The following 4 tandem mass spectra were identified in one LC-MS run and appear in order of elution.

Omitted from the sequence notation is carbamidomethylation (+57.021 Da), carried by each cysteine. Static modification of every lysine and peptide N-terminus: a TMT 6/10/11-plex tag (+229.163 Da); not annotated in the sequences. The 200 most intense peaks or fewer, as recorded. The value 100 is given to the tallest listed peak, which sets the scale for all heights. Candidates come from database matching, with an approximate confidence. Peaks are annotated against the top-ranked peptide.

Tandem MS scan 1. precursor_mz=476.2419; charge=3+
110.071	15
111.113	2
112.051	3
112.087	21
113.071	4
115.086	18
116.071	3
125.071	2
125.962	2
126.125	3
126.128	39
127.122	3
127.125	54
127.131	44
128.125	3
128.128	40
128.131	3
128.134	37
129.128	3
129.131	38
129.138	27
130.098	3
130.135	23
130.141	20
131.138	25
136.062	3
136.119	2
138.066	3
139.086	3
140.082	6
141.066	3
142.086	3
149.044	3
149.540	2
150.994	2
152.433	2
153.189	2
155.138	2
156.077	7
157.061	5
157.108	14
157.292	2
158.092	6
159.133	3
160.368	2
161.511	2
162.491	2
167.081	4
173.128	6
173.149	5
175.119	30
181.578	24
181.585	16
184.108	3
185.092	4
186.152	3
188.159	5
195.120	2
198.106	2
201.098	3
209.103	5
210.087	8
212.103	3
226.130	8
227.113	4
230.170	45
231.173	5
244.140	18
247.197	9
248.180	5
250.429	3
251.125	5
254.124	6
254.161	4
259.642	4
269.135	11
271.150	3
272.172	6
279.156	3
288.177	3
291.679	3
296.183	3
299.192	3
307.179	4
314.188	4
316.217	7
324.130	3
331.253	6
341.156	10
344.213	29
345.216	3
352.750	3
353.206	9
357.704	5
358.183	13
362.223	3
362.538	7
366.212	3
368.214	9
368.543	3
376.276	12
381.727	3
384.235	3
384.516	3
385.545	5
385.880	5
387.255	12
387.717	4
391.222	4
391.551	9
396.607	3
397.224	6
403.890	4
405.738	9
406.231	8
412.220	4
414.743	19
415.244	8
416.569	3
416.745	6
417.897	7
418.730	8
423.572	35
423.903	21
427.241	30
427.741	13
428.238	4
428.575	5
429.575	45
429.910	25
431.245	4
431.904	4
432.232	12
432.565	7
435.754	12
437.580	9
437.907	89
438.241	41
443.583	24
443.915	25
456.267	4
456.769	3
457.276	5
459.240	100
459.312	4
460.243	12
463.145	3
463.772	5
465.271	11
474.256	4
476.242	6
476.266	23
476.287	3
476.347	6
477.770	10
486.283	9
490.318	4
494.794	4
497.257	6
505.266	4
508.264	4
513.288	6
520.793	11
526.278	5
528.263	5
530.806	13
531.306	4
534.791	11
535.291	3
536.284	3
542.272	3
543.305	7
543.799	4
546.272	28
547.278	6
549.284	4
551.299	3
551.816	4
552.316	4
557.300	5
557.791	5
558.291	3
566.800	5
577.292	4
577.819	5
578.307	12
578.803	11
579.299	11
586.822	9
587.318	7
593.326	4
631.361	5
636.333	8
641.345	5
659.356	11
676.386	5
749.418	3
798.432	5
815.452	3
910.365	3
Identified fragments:
175.119  y1 +R
344.213  b1 +N
459.240  b2 +D
546.272  b3 +S
659.356  b4 +L
815.452  b5 +R
486.283  b6²⁺ +R
543.305  b7²⁺ +N
157.108  y1-H2O
158.092  y1-NH3
244.140  y2-H3PO4
358.183  y3-H3PO4
435.754  y7-H3PO4²⁺
528.263  b3-H2O
641.345  b4-H2O
798.432  b5-NH3
534.791  b7-NH3²⁺
577.819  b8-H3PO4²⁺
316.217  a1
431.245  a2
631.361  a4
443.583  precursor-H3PO4³⁺
476.242  precursor³⁺
112.087  imm R-NH3
230.170  tag ion
126.125  reporter ion
126.128  reporter ion
127.122  reporter ion
127.125  reporter ion
127.131  reporter ion
128.125  reporter ion
128.128  reporter ion
128.131  reporter ion
128.134  reporter ion
129.128  reporter ion
129.131  reporter ion
129.138  reporter ion
130.135  reporter ion
130.141  reporter ion
131.138  reporter ion
231.173  tag ion 13C
345.216  b1 13C
443.915  precursor-H3PO4³⁺ 13C
460.243  b2 13C
535.291  b7-NH3²⁺ 13C
547.278  b3 13C
Call: NDSLRRNS[+79.9663]R (0.99)
Theoretical neutral mass: 1425.7041 Da | Error: -0.1 ppm | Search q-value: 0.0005 | Taxon: Plasmodium falciparum

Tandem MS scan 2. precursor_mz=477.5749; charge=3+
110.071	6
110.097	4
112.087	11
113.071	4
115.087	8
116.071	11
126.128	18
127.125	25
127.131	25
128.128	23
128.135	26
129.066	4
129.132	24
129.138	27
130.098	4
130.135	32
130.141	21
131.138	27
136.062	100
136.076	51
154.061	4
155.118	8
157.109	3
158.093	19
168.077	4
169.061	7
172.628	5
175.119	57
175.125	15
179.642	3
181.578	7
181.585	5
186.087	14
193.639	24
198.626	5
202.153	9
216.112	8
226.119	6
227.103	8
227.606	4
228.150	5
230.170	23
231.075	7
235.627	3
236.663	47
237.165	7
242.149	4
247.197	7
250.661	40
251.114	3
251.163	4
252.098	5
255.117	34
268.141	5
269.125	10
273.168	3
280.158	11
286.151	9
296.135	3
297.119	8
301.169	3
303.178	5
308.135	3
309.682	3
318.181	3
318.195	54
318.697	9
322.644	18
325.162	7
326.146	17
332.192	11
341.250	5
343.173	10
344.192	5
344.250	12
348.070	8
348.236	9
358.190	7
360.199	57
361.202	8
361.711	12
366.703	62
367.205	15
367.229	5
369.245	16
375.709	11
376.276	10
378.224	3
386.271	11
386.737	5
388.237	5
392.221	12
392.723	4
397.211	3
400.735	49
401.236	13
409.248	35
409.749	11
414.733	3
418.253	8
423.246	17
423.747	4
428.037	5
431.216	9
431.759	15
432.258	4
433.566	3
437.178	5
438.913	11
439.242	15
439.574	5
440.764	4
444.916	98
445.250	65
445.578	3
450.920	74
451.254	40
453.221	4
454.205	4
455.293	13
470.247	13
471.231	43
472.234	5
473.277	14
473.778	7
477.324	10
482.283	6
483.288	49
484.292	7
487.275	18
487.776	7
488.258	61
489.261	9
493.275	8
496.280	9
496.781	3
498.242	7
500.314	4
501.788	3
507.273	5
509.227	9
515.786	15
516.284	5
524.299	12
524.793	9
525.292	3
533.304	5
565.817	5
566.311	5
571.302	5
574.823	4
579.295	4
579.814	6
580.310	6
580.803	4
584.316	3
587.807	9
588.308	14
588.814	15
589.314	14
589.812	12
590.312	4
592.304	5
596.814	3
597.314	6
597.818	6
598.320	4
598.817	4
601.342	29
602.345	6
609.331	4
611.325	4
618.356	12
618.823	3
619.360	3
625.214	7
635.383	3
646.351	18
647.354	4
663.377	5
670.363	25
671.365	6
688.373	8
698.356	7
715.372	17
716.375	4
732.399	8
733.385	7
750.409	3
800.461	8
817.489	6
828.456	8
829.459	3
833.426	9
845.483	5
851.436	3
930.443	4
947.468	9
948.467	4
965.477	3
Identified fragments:
175.119  y1 +R
303.178  y2 +Q
360.199  y3 +G
488.258  y4 +Q
601.342  y5 +L
386.271  b1 +R
193.639  b1²⁺
500.314  b2 +N
250.661  b2²⁺
663.377  b3 +Y
332.192  b3²⁺
157.109  y1-H2O
158.093  y1-NH3
286.151  y2-NH3
343.173  y3-NH3
470.247  y4-H2O
471.231  y4-NH3
584.316  y5-NH3
670.363  y6-H3PO4
833.426  y7-H3PO4
947.468  y8-H3PO4
483.288  b2-NH3
242.149  b2-NH3²⁺
646.351  b3-NH3
732.399  b4-H3PO4
366.703  b4-H3PO4²⁺
845.483  b5-H3PO4
423.246  b5-H3PO4²⁺
487.275  b6-H3PO4²⁺
515.786  b7-H3PO4²⁺
579.814  b8-H3PO4²⁺
635.383  a3
444.916  precursor-H3PO4³⁺
186.087  internal QG
112.087  imm R-NH3
136.076  imm Y
230.170  tag ion
126.128  reporter ion
127.125  reporter ion
127.131  reporter ion
128.128  reporter ion
128.135  reporter ion
129.132  reporter ion
129.138  reporter ion
130.135  reporter ion
130.141  reporter ion
131.138  reporter ion
251.163  b2²⁺ 13C
361.202  y3 13C
367.205  b4-H3PO4²⁺ 13C
423.747  b5-H3PO4²⁺ 13C
445.250  precursor-H3PO4³⁺ 13C
472.234  y4-NH3 13C
484.292  b2-NH3 13C
487.776  b6-H3PO4²⁺ 13C
489.261  y4 13C
516.284  b7-H3PO4²⁺ 13C
602.345  y5 13C
647.354  b3-NH3 13C
671.365  y6-H3PO4 13C
948.467  y8-H3PO4 13C
Call: RNYS[+79.9663]LQGQR (0.99)
Theoretical neutral mass: 1429.7030 Da | Error: -0.1 ppm | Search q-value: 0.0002 | Taxon: Plasmodium falciparum

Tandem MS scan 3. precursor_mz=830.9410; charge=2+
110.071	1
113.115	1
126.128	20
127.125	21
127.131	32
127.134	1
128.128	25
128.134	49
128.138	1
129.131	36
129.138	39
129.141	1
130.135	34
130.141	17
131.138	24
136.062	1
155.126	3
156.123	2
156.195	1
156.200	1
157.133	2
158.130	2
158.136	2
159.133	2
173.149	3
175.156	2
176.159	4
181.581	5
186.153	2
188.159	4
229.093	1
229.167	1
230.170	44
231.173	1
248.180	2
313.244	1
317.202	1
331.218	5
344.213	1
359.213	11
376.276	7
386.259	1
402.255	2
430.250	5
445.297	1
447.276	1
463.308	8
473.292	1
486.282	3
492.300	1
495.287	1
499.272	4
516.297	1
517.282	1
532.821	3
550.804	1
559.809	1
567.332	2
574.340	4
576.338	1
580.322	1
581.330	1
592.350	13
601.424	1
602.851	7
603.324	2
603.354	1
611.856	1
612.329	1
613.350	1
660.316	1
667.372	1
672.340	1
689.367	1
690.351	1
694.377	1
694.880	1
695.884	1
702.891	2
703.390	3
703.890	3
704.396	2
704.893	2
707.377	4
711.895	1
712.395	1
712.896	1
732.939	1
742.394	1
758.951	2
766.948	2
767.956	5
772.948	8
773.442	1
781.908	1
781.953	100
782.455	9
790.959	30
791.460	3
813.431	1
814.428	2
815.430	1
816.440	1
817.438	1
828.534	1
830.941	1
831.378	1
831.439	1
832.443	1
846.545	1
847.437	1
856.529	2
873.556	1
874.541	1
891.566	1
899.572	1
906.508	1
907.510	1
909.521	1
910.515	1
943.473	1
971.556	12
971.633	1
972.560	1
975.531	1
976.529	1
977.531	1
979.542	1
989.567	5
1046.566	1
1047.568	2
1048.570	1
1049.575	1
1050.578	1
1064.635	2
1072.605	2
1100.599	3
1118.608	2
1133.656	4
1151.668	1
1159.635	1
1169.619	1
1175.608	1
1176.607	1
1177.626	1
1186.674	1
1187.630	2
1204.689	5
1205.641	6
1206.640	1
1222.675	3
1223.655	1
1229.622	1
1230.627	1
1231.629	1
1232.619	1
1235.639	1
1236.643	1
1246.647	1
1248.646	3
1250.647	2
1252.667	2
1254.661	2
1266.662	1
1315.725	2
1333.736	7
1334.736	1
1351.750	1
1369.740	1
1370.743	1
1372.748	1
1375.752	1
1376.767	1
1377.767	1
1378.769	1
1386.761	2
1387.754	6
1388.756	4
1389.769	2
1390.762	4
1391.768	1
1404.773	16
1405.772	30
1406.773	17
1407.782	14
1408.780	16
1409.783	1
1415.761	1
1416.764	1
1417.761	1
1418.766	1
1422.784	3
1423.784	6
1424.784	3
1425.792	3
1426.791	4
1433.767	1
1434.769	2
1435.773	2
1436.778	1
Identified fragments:
376.276  y1 +K
463.308  y2 +S
592.350  y3 +E
707.377  y4 +D
1064.635  y5 +K
532.821  y5²⁺
359.213  b1 +E
430.250  b2 +A
445.297  y2-H2O
574.340  y3-H2O
689.367  y4-H2O
690.351  y4-NH3
1133.656  y6-H3PO4
567.332  y6-H3PO4²⁺
1204.689  y7-H3PO4
602.851  y7-H3PO4²⁺
499.272  b3-H3PO4
856.529  b4-H3PO4
971.556  b5-H3PO4
486.282  b5-H3PO4²⁺
1100.599  b6-H3PO4
550.804  b6-H3PO4²⁺
1187.630  b7-H3PO4
331.218  a1
402.255  a2
781.953  precursor-H3PO4²⁺
830.941  precursor²⁺
473.292  internal KD
230.170  tag ion
126.128  reporter ion
127.125  reporter ion
127.131  reporter ion
127.134  reporter ion
128.128  reporter ion
128.134  reporter ion
128.138  reporter ion
129.131  reporter ion
129.138  reporter ion
129.141  reporter ion
130.135  reporter ion
130.141  reporter ion
131.138  reporter ion
231.173  tag ion 13C
603.354  y7-H3PO4²⁺ 13C
782.455  precursor-H3PO4²⁺ 13C
831.439  precursor²⁺ 13C
972.560  b5-H3PO4 13C
Call: EAS[+79.9663]KDESK (0.99)
Theoretical neutral mass: 1659.8689 Da | Error: -0.9 ppm | Taxon: Plasmodium falciparum

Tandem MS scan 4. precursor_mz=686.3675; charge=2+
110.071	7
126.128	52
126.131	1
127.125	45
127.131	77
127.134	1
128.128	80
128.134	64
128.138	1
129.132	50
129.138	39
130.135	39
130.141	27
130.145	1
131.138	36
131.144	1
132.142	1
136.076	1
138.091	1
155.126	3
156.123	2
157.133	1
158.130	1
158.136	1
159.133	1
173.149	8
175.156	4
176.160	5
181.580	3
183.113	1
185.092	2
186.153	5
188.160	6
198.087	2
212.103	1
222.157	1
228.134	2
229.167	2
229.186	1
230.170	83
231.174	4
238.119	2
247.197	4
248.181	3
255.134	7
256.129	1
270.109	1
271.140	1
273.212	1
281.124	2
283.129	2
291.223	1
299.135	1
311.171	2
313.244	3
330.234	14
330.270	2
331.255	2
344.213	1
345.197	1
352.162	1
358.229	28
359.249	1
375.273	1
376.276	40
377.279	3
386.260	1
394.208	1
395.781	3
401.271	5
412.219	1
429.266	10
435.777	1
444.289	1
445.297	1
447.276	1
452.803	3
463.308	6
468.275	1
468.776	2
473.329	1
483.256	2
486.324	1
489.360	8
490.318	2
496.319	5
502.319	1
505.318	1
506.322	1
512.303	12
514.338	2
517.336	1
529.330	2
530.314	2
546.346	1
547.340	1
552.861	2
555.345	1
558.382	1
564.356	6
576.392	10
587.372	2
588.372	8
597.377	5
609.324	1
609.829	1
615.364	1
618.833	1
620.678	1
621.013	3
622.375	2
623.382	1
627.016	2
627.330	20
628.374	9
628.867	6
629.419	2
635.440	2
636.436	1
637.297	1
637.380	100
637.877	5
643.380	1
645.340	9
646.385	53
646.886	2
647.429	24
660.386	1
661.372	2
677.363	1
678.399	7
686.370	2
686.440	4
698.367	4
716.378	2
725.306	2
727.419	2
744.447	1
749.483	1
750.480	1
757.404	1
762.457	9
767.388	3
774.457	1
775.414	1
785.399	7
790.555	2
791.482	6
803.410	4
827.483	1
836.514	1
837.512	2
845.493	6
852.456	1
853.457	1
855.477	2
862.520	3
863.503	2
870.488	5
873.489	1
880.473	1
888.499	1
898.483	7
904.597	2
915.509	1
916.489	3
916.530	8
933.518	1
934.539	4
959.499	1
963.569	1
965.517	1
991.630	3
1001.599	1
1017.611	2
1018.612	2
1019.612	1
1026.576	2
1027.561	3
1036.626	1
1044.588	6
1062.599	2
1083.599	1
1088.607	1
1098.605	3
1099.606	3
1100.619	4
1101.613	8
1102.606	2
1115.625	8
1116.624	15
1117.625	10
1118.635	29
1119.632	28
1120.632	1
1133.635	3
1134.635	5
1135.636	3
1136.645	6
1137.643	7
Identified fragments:
376.276  y1 +K
489.360  y2 +I
576.392  y3 +S
647.429  y4 +A
762.457  y5 +D
358.229  b1 +Q
429.266  b2 +A
725.306  b4 +T[+79.9663]D
359.249  y1-NH3
558.382  y3-H2O
629.419  y4-H2O
744.447  y5-H2O
845.493  y6-H3PO4
916.530  y7-H3PO4
512.303  b3-H3PO4
627.330  b4-H3PO4
698.367  b5-H3PO4
785.399  b6-H3PO4
898.483  b7-H3PO4
330.234  a1
401.271  a2
637.380  precursor-H3PO4²⁺
677.363  precursor-H2O²⁺
686.370  precursor²⁺
230.170  tag ion
126.128  reporter ion
126.131  reporter ion
127.125  reporter ion
127.131  reporter ion
127.134  reporter ion
128.128  reporter ion
128.134  reporter ion
128.138  reporter ion
129.132  reporter ion
129.138  reporter ion
130.135  reporter ion
130.141  reporter ion
130.145  reporter ion
131.138  reporter ion
131.144  reporter ion
132.142  reporter ion 13C
231.174  tag ion 13C
377.279  y1 13C
637.877  precursor-H3PO4²⁺ 13C
Call: QAT[+79.9663]DASIK (0.99)
Theoretical neutral mass: 1370.7212 Da | Error: -0.6 ppm | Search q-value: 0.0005 | Taxon: Plasmodium falciparum

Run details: Taxon: Plasmodium falciparum 3D7. The study examines the role of the calcium-dependent phosphatase PP7 in asexual blood-stage Plasmodium falciparum using a rapamycin-inducible DiCre gene disruption line. Schizonts from vehicle (DMSO) and rapamycin-treated PP7-HA:loxP parasites (five replicates each) were pooled into one TMT10plex set for phosphoproteomics, so each run mixes both conditions. Experimental condition: strain: 3D7 DiCre PP7-HA:loxP; material: schizonts (saponin-lysed parasite pellet); medium: RPMI 1640 with Albumax II in human erythrocytes; extract: SMOAC phosphopeptide enrichment, basic reversed-phase fractionation; tmt channels: vehicle (DMSO) vs rapamycin-induced PP7 disruption, 5 each; fraction: fraction 4. The peptides come from proteins digested with trypsin. The peptide ions were fragmented by HCD; the mass spectrometer was Orbitrap Eclipse.